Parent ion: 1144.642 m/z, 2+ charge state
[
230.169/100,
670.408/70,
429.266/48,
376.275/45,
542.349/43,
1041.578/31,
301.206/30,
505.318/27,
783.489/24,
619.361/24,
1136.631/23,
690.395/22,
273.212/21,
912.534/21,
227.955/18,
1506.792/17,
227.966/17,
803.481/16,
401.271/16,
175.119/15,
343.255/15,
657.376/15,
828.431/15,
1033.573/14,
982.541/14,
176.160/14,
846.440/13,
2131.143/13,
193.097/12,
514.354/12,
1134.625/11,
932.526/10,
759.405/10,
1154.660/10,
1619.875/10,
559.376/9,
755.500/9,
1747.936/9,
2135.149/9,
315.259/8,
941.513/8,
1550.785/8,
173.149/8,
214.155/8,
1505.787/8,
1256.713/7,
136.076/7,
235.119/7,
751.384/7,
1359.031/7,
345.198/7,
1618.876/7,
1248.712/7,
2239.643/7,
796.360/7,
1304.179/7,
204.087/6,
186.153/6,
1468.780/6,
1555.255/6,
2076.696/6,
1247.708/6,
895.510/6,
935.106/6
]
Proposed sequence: (tmt)-AQLQIEQ(deam)LTTELANEK(tmt) (0.99)
Elemental formula: C94[13C]8H172N22[15N]2O34
Theoretical neutral mass: 2287.2677 Da
Observed mass: 2287.269 Da
Annotation: whole tag = 230.169, a1+ = 273.212, b1+ = 301.206, y1+ = 376.275, a2+ = 401.271, b2+ = 429.266, y2+ = 505.318, a3+ = 514.354, b3+ = 542.349, y3+ = 619.361, b4+ = 670.408, y4+ = 690.395, a5+ = 755.500, b5+ = 783.489, y5+ = 803.481, b6-NH3+ = 895.510, b6+ = 912.534, y6+ = 932.526, y7+ = 1033.573, b7+ = 1041.578, y8+ = 1134.625, b8+ = 1154.660, y9+ = 1247.708, y9+ 13C = 1248.712, b11-NH3+ = 1468.780, y11+ = 1505.787, y12+ = 1618.876, y12+ 13C = 1619.875

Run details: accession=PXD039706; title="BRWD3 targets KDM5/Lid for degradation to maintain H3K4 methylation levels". Organism: Drosophila melanogaster. Recorded for this sample: material: embryos; time: 18-24 h after egg laying; extract: anti-HA immunoprecipitation; mixed conditions: BRWD3-HA IP and Oregon-R control IP, 3 replicates each. For digestion, trypsin was used. The instrument was Orbitrap Fusion, and the fragmentation method was HCD.